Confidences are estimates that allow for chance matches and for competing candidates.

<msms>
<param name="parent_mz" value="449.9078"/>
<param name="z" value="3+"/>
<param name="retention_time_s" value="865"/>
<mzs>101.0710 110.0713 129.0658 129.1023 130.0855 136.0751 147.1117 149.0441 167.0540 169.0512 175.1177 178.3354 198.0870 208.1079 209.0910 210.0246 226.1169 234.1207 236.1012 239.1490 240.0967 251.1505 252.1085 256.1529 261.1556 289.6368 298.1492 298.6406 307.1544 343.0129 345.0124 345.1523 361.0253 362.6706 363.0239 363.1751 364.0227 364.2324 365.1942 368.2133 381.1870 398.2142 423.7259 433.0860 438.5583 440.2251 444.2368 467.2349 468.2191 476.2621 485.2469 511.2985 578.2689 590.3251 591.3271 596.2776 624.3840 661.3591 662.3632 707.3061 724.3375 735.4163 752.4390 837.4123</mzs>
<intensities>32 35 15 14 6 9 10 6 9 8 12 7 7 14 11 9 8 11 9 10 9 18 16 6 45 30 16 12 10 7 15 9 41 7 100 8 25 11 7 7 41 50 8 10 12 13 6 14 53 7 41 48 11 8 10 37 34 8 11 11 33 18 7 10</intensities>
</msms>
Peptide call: no confident match
Measured neutral mass: 1346.702 Da

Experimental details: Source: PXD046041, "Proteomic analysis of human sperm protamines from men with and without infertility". Origin (species): Homo sapiens. Sample conditions: material: sperm; extract: acid-extracted protamines, gel bands of protamine 1 and 2. The digest was prepared with trypsin. Acquisition was done on Orbitrap Fusion Lumos.